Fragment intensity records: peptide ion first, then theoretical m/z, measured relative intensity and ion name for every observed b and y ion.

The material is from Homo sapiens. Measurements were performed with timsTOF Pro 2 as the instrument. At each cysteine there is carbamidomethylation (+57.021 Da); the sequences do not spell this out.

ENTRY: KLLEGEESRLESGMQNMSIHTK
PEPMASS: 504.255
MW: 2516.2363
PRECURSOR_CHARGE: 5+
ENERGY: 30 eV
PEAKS
248.160	62 (y2)
355.270	71 (b3)
385.219	41 (y3)
415.713	90 (y7++)
484.313	62 (b4)
498.303	27 (y4)
521.780	100 (b9++)
541.334	45 (b5)
585.336	37 (y5)
670.377	44 (b6)
714.870	98 (b13++)
716.376	56 (y6)
738.353	21 (y13++)
780.390	91 (b14++)
799.420	57 (b7)
830.419	24 (y7)
844.420	48 (b15++)
924.441	48 (y16++)
958.477	21 (y8)
1017.473	6 (y18++)
1475.698	6 (y13)
END

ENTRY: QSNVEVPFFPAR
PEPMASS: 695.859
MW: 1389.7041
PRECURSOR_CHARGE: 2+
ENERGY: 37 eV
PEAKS
330.141	69 (b3)
343.209	56 (y3)
429.209	20 (b4)
490.277	26 (y4)
558.252	46 (b5)
637.346	43 (y5)
657.320	24 (b6)
734.398	100 (y6)
833.467	36 (y7)
901.441	18 (b8)
962.509	33 (y8)
1061.578	33 (y9)
1175.621	21 (y10)
1262.653	29 (y11)
END

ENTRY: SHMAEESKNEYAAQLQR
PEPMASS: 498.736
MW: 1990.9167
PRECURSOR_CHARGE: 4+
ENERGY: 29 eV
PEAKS
303.178	92 (y2)
416.262	59 (y3)
427.176	81 (b4)
489.754	100 (y8++)
507.719	57 (b9++)
544.320	49 (y4)
556.218	19 (b5)
572.240	95 (b10++)
615.357	22 (y5)
685.261	50 (b6)
686.394	46 (y6)
689.291	81 (b12++)
772.293	68 (b7)
900.388	19 (b8)
1014.431	31 (b9)
END

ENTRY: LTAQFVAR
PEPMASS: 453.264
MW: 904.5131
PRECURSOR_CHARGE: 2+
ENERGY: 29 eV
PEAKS
215.139	19 (b2)
246.156	34 (y2)
345.224	23 (y3)
492.293	66 (y4)
561.303	19 (b5)
620.352	52 (y5)
660.372	14 (b6)
691.389	100 (y6)
792.436	80 (y7)
END

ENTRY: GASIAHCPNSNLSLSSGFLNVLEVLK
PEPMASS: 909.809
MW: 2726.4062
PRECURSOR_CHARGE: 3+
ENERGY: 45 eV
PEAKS
359.265	41 (y3)
400.219	6 (b5)
488.308	42 (y4)
537.278	49 (b6)
555.243	59 (b11++)
601.392	20 (y5)
609.858	13 (y11++)
611.785	100 (b12++)
655.301	45 (b13++)
697.309	52 (b7)
700.460	64 (y6)
709.916	36 (y13++)
711.843	51 (b14++)
753.432	51 (y14++)
755.359	53 (b15++)
794.361	6 (b8)
798.875	42 (b16++)
814.503	39 (y7)
827.386	37 (b17++)
908.404	41 (b9)
927.587	76 (y8)
995.436	38 (b10)
1064.018	44 (b21++)
1074.656	16 (y9)
1109.479	37 (b11)
1131.677	35 (y10)
1200.123	51 (y22++)
1218.709	20 (y11)
1222.563	61 (b12)
1305.741	40 (y12)
1418.825	10 (y13)
1422.679	50 (b14)
1505.857	22 (y14)
END

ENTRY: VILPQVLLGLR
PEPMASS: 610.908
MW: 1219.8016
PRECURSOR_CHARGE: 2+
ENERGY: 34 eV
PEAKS
213.160	24 (b2)
326.244	48 (b3)
345.224	35 (y3)
458.309	25 (y4)
551.355	43 (b5)
571.393	33 (y5)
650.424	4 (b6)
670.461	50 (y6)
798.520	24 (y7)
895.572	100 (y8)
1008.656	28 (y9)
1121.740	21 (y10)
END

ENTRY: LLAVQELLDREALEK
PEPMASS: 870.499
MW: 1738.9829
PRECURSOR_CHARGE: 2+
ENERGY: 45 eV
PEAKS
298.213	77 (b3)
389.239	100 (y3)
460.277	90 (y4)
589.319	48 (y5)
654.382	50 (b6)
745.420	43 (y6)
860.447	52 (y7)
973.531	58 (y8)
995.577	36 (b9)
1086.615	63 (y9)
1215.658	23 (y10)
1343.717	54 (y11)
1442.785	45 (y12)
1464.842	59 (b13)
END

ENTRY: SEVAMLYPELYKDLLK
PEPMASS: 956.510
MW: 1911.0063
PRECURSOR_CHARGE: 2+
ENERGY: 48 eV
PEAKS
316.150	48 (b3)
518.228	38 (b5)
631.312	68 (b6)
779.466	58 (y6)
794.375	57 (b7)
1020.471	39 (b9)
1021.593	7 (y8)
1118.646	100 (y9)
1281.709	46 (y10)
1394.793	43 (y11)
END

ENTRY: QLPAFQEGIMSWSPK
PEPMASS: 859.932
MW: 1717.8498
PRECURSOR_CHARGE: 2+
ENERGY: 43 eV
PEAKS
242.150	63 (b2)
331.198	79 (y3)
517.277	43 (y4)
604.309	100 (y5)
735.349	74 (y6)
814.409	70 (b7)
848.433	46 (y7)
905.455	59 (y8)
984.515	51 (b9)
1034.498	67 (y9)
1162.556	61 (y10)
1309.625	50 (y11)
1477.714	40 (y13)
END

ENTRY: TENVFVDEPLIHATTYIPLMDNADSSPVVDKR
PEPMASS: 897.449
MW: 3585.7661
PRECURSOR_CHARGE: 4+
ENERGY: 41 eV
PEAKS
303.214	41 (y2)
345.140	100 (b3)
400.735	19 (y7++)
444.209	49 (b4)
517.309	65 (y4)
537.283	55 (y10++)
591.277	5 (b5)
594.304	44 (y11++)
690.346	56 (b6)
713.430	52 (y6)
717.338	98 (y13++)
773.880	42 (y14++)
800.462	54 (y7)
805.373	59 (b7)
822.406	47 (y15++)
887.495	34 (y8)
915.949	57 (b16++)
934.415	42 (b8)
1002.521	26 (y9)
1031.468	29 (b9)
1061.528	43 (y19++)
1073.559	33 (y10)
1097.046	37 (y20++)
1165.576	54 (y21++)
1187.601	33 (y11)
1302.628	13 (y12)
1327.186	14 (y24++)
1433.669	6 (y13)
END

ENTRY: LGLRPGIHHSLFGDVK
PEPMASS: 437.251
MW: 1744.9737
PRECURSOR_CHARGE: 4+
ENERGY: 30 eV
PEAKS
361.208	39 (y3)
418.230	59 (y4)
440.298	39 (b4)
451.740	57 (y8++)
534.807	52 (b10++)
565.298	50 (y5)
594.372	75 (b6)
678.382	35 (y6)
707.456	31 (b7)
765.414	60 (y7)
844.515	100 (b8)
1039.532	65 (y9)
END

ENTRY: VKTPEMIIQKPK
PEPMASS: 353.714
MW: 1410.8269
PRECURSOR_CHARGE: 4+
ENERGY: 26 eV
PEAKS
244.166	100 (y2)
329.218	65 (b3)
372.261	52 (y3)
426.271	89 (b4)
500.319	98 (y4)
613.403	71 (y5)
726.487	75 (y6)
END